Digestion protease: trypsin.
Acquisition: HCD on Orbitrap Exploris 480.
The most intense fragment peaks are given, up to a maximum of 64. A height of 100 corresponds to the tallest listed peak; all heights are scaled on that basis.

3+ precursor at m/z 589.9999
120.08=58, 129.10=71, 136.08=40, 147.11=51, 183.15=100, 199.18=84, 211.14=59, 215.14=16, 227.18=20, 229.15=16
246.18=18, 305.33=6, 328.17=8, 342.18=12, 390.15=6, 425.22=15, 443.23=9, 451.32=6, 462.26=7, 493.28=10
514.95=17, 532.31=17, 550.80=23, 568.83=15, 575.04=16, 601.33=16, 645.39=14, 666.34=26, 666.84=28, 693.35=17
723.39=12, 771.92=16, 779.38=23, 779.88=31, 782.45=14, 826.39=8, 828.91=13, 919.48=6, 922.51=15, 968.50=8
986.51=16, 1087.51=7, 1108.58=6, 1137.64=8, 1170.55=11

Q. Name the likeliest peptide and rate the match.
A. ILPLMTIGM(ox)HLSQAVK (prob. 0.98)

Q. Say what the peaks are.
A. y_1-H2O at 129.10, y_1 at 147.11, a_2 at 199.18, b_2 at 227.18, y_2-NH3 at 229.15, y_2 at 246.18, internal PLM at 342.18, internal PLMT at 443.23, y_5 at 532.31, y_6 at 645.39, y_12^2 at 666.34, y_12^2 iso1 at 666.84, y_7 at 782.45, y_9-CH4SO at 922.51, y_9-H2O at 968.50, y_9 at 986.51

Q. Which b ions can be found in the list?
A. b2.

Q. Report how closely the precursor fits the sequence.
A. Against the calculated m/z of 590.0002, the error is -0.5 ppm.

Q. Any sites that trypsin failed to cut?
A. None were missed.

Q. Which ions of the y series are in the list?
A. y1, y2, y5, y6, y7, y9 and y12.